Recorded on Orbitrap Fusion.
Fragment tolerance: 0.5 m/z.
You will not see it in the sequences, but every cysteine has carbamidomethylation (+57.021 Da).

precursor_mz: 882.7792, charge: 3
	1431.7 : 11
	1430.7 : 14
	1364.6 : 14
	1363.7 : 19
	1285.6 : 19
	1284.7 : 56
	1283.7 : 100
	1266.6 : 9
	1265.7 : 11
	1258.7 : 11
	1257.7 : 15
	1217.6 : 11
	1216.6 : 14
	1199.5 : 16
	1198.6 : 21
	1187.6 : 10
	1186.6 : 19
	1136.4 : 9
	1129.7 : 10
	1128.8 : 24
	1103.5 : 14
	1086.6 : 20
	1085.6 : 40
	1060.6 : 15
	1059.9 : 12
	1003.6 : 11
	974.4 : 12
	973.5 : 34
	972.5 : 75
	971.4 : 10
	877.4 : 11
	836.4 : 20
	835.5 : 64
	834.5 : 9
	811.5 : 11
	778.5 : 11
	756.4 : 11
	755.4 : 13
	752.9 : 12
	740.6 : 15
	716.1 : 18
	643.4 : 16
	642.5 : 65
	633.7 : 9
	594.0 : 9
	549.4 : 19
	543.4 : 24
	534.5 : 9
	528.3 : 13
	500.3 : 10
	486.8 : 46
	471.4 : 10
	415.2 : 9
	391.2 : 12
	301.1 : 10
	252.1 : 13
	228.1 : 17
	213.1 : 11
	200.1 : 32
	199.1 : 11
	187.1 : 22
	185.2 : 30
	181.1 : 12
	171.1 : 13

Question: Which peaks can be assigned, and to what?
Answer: 1283.7 y11 | 972.5 y8 | 642.5 y11++ | 835.5 y7 | 1284.7 y11 isotope | 486.8 y8++ | 1085.6 y9 | 973.5 y8 isotope | 200.1 a2 | 185.2 y1 | 1128.8 y19++ | 543.4 y9++ or b9-H2O++ | 1198.6 b10-H2O | 836.4 y7 isotope | 1086.6 y9 isotope | 549.4 y4 | 1363.7 b11 | 1186.6 y10 | 716.1 y12++ | 228.1 b2 | 1257.7 y21-H2O++ | 1430.7 y12 | 1216.6 b10 | 1364.6 b11 isotope | 1103.5 b9 | 755.4 b6 | 528.3 b4 | 752.9 y19+++ | 391.2 b3 | 1217.6 b10 isotope | 778.5 y6 | 1265.7 y11-H2O | 1431.7 y12 isotope | 1187.6 y10 isotope | 1266.6 y11-H2O isotope | 594.0 y10++

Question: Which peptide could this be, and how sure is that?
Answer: NLYHNLCTSLFPTIHGNDEVK[+8.0142]R[+10.0083] [very high]

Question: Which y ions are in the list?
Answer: y1, y4, y6, y7, y8, y9, y10, y11, y12 and y19.

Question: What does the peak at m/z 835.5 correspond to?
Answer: m/z: 835.5 | Ion: y7 | Description: the last 7 residues (GNDEVKR), charge 1+

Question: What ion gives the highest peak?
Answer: m/z 1283.7 is y11: the last 11 residues (PTIHGNDEVKR), charge 1+.